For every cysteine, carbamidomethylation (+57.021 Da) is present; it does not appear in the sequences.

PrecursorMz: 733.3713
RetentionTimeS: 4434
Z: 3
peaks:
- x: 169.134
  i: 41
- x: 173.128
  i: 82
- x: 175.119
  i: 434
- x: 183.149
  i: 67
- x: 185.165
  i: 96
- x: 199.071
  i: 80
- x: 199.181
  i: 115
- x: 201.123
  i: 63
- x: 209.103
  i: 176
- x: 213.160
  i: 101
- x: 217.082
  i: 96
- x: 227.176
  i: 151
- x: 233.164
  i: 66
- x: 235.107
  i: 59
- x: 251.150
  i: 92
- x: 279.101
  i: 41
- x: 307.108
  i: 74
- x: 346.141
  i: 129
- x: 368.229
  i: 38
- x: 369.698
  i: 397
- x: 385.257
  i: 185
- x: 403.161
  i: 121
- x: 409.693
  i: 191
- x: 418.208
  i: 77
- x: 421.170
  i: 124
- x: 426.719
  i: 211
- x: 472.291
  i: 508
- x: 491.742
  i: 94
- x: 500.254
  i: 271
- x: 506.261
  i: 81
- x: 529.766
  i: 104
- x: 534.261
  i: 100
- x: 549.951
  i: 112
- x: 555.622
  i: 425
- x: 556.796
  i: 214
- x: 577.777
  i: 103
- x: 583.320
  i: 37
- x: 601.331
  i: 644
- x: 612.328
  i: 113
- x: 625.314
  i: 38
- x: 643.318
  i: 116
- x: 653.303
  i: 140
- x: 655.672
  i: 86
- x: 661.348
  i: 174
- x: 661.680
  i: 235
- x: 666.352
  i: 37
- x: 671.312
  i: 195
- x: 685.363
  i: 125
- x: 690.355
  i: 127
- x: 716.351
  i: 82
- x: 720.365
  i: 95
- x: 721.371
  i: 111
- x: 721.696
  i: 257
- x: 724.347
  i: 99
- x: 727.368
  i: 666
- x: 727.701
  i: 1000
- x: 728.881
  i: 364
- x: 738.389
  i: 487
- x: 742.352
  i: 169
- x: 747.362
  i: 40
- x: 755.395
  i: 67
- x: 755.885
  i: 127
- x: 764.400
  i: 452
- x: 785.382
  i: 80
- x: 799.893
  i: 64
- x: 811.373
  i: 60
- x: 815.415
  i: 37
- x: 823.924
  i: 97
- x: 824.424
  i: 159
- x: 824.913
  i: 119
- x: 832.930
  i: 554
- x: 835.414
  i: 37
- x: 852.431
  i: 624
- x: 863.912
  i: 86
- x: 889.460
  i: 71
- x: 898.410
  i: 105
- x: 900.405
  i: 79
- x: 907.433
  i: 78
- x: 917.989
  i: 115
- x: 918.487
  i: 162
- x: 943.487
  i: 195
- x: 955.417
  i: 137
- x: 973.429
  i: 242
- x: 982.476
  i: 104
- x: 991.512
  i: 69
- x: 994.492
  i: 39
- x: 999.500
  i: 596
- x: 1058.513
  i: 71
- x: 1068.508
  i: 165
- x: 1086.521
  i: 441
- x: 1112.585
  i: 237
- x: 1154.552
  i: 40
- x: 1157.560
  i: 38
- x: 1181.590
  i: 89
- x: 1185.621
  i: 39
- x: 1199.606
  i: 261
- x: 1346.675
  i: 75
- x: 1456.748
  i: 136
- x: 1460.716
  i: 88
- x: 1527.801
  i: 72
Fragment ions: 175.119 y1, 385.257 y3, 472.291 y4, 601.331 y5, 738.389 y6, 369.698 y6(2+), 852.431 y7, 426.719 y7(2+), 999.500 y8, 500.254 y8(2+), 1112.585 y9, 556.796 y9(2+), 685.363 y12(2+), 1456.748 y13, 728.881 y13(2+), 1527.801 y14, 764.400 y14(2+), 832.930 y15(2+), 917.989 y17(2+), 612.328 y17(3+), 991.512 y18(2+), 661.348 y18(3+), 690.355 y19(3+), 217.082 b2, 421.170 b4, 534.261 b5, 671.312 b6, 742.352 b7, 973.429 b10, 1086.521 b11, 1199.606 b12, 1346.675 b13, 1460.716 b14, 863.912 b16(2+), 907.433 b17(2+), 368.229 y3-NH3, 583.320 y5-H2O, 835.414 y7-NH3, 418.208 y7-NH3(2+), 982.476 y8-NH3, 491.742 y8-NH3(2+), 755.395 y14-H2O(2+), 755.885 y14-NH3(2+), 823.924 y15-H2O(2+), 199.071 b2-H2O, 346.141 b3-H2O, 403.161 b4-H2O, 653.303 b6-H2O, 724.347 b7-H2O, 811.373 b8-H2O, 898.410 b9-H2O, 1068.508 b11-H2O, 1181.590 b12-H2O, 506.261 a5, 643.318 a6, 727.368 p-H2O(3+), 727.701 p-NH3(3+), 199.181 int IL-CO, 209.103 int HA, 227.176 int IL, 235.107 int SF, 251.150 int LH, 661.680 y18(3+)+i, 824.424 y15-H2O(2+)+i, 918.487 y17(2+)+i
Proposed peptides:
#1 ESFGLHASSGILFNHESPLR: 99%
Formula: C98H148N28O30
Calculated monoisotopic mass: 2197.0916 Da
Mass error: +0.2 ppm
Matched intensity: 81%
Bonds covered: 17 of 19
Observed mass: 2197.092 Da

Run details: The material is from Methylocystis hydrogenophila. Sample conditions: strain: SC2; material: cells. The digesting enzyme was trypsin. Instrument = Q Exactive.